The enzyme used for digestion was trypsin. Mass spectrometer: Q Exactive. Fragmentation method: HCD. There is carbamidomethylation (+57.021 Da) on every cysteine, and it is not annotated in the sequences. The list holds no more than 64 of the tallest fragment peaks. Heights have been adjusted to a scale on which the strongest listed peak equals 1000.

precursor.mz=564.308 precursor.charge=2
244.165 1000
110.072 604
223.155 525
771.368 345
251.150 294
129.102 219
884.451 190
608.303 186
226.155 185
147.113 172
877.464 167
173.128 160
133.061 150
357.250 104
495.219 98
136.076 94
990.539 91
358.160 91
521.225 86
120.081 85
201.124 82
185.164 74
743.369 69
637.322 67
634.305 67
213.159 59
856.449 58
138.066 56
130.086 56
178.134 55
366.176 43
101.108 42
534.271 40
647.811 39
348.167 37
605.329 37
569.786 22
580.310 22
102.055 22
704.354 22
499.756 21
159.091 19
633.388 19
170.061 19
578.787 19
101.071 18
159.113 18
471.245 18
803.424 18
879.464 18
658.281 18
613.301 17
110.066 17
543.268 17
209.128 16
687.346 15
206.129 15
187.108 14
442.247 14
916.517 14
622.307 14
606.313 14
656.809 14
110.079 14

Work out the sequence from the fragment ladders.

Precursor at m/z 564.308 and 2+, hence neutral mass 1126.601 Da.

y ladder, starting at 19.018 for water plus a proton, read from the C-terminus:
y1 147.113: +128.095 = K
y2 244.165: +97.052 = P
y3 357.250: +113.085 = L/I
y ion 877.464: +520.214 = residues left unassigned
Subtracting the last y ion from MH+: 250.14 = maybe H + L/I; order not shown

b series | from N-terminus | start H+ (1.007):
b2 251.150: +250.143 = maybe H + L/I; order not shown
b3 366.176: +115.026 = D
b4 495.219: +129.043 = E
b5 608.303: +113.084 = L/I
b6 771.368: +163.065 = Y
b7 884.451: +113.083 = L/I
Gap from the last b ion to MH+ - H2O: 225.15 = maybe K + P; order not shown

These steps get as far as [gap 250.143]DELYLPK, leaving the gaps open. Read L as L or I.

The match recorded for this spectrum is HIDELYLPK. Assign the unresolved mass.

Gap 250.143 -> HI (250.143)
Calculated mass 1126.602 Da; observed 1126.601 Da.

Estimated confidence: confident
Ions assigned:
| m/z | ion |
|---|---|
| 147.113 | y1 |
| 244.165 | y2 |
| 357.250 | y3 |
| 877.464 | y7 |
| 251.150 | b2 |
| 366.176 | b3 |
| 495.219 | b4 |
| 608.303 | b5 |
| 771.368 | b6 |
| 884.451 | b7 |
| 129.102 | y1-H2O |
| 130.086 | y1-NH3 |
| 226.155 | y2-H2O |
| 348.167 | b3-H2O |
| 223.155 | a2 |
| 580.310 | a5 |
| 743.369 | a6 |
| 358.160 | int IDE |
| 471.245 | int IDEL |
| 521.225 | int DELY |
| 101.108 | immonium K |
| 102.055 | immonium E |
| 110.072 | immonium H |
| 136.076 | immonium Y |